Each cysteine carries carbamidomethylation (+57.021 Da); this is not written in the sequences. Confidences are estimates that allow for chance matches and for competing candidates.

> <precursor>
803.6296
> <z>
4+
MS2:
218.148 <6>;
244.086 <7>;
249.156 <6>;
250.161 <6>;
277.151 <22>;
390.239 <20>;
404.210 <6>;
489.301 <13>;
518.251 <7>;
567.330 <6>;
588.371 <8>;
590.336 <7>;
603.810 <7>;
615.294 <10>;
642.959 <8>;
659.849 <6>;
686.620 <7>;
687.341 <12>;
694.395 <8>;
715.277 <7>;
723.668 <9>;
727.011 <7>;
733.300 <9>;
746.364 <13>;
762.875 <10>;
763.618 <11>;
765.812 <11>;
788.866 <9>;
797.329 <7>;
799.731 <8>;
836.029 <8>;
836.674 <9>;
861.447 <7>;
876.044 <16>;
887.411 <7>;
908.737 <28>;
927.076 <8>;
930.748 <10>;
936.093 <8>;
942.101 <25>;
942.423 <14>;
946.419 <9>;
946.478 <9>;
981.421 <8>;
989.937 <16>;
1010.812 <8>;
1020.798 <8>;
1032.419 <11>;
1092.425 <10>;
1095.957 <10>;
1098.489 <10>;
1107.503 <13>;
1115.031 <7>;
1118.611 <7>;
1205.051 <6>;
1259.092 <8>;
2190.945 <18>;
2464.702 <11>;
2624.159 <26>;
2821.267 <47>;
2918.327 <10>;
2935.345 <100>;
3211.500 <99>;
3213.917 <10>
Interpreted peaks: 218.148 (y2 +AK) | 746.364 (y7) | 1107.503 (y20²⁺) | 2624.159 (y24) | 2935.345 (y27 +IVV) | 277.151 (b2 +YL) | 390.239 (b3 +I) | 489.301 (b4 +V) | 588.371 (b5 +V) | 1098.489 (y20-H2O²⁺) | 2918.327 (y27-NH3) | 249.156 (a2)
Peptide call: YLIVVTDGHPLEGYKEPCGGLEDAVNEAK with a calcium ion in place of two protons (+37.947 Da) (unlocalised)
ID confidence: about even
Neutral mass: 3210.489 Da

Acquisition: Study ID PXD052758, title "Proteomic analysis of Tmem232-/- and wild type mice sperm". Derived from Mus musculus. Conditions of this sample: material: sperm from caudal epididymis; time: 8 weeks old; multiplexed genotypes: Tmem232 knockout and wild type. Digestion enzyme: trypsin. The mass spectrometer used for acquisition was timsTOF Pro. Fragment m/z values are singly charged equivalents where a charge could be assigned, and as recorded otherwise.